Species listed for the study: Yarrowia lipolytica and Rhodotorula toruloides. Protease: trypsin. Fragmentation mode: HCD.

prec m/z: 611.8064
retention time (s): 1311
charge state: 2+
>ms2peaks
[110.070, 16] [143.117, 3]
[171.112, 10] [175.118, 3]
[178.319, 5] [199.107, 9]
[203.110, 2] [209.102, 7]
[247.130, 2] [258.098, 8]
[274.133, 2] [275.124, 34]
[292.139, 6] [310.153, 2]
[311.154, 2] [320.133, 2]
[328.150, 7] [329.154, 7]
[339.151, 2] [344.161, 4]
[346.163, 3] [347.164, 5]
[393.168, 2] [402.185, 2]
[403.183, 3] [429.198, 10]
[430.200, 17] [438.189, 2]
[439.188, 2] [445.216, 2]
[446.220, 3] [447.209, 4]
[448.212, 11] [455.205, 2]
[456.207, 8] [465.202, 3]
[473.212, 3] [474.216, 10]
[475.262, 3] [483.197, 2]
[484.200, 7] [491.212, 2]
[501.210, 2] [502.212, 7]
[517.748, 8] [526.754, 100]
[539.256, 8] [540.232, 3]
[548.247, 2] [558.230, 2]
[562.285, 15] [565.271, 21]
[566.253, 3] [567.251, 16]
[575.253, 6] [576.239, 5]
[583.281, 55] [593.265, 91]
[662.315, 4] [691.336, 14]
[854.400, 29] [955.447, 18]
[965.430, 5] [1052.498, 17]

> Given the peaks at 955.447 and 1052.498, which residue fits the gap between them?
The peaks are 97.051 apart, matching proline (P) with residue mass 97.053.

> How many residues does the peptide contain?
11 amino acid residues.

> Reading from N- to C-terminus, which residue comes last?
Arginine (R).

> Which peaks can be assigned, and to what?
y1 +R	175.118
y4 +AQT	475.262
y6 +ES	691.336
y7 +Y	854.400
y8 +T	955.447
y9 +P	1052.498
y9^2+	526.754
b2 +VA	171.112
y9-18^2+	517.748
a2	143.117
internal PTYE	491.212

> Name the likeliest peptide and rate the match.
VAPTYESAQTR
ID confidence: 99%

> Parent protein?
Nucleolar GTP-binding protein 2 (FGENESH: predicted gene_5.436, A0A0K3CET4, Rhodotorula toruloides), residues 1244 to 1254; number of other genes with the same peptide: 3.